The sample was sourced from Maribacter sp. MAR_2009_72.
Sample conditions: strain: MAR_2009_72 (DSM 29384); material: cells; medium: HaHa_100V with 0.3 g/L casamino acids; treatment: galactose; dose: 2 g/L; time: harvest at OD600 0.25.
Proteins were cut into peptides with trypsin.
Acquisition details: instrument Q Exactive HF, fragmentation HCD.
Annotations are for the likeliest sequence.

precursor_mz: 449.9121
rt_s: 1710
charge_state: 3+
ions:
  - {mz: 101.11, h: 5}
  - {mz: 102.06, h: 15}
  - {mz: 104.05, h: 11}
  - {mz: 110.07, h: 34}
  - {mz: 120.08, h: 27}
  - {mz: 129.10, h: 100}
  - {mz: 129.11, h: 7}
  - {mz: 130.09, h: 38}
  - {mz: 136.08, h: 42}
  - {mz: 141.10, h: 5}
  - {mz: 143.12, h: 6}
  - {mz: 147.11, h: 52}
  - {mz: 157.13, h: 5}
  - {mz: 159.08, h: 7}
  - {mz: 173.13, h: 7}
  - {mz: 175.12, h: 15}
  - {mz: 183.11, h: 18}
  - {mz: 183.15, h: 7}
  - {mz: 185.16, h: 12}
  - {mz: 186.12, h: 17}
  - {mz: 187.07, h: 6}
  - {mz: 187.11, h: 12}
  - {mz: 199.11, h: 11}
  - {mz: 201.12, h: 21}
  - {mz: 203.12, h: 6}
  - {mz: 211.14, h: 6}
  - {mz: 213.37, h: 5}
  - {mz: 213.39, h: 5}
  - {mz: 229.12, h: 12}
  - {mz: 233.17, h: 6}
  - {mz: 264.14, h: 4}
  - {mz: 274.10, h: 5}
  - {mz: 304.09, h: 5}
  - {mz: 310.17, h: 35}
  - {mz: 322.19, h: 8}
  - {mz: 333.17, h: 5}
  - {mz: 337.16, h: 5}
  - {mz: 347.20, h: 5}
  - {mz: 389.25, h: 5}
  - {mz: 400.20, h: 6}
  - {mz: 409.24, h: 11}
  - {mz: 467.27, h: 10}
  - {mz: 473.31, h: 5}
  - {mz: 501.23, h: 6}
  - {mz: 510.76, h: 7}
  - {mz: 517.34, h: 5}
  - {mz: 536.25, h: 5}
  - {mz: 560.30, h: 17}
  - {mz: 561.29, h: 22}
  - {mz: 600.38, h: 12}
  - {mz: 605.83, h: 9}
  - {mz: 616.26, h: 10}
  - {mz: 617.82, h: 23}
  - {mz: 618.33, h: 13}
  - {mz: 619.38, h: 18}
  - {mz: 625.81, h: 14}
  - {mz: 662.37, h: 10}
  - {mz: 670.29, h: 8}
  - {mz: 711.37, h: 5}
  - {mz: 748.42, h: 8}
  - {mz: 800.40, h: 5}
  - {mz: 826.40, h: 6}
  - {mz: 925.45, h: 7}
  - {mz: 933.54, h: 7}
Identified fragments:
ion	m/z
Imm-K	101.11
Imm-E	102.06
y1-H2O+	129.10
y1-NH3+	130.09
Imm-Y	136.08
y1+	147.11
a2+	201.12
b2+	229.12
y2+	310.17
y3+	409.24
y8++	467.27
b10-H2O++	510.76
y10++	560.30
y11++	617.82
y5+	619.38
y6+	748.42
y8+	933.54
Putative IDs:
- LDGEGKEPIVYK - 99%
Mass error: +4.7 ppm | Cleavages seen: 8 of 11 | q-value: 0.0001 | Observed mass: 1346.714 Da | Stretches of unproven order: G3-E4, G5-K6, P8-I9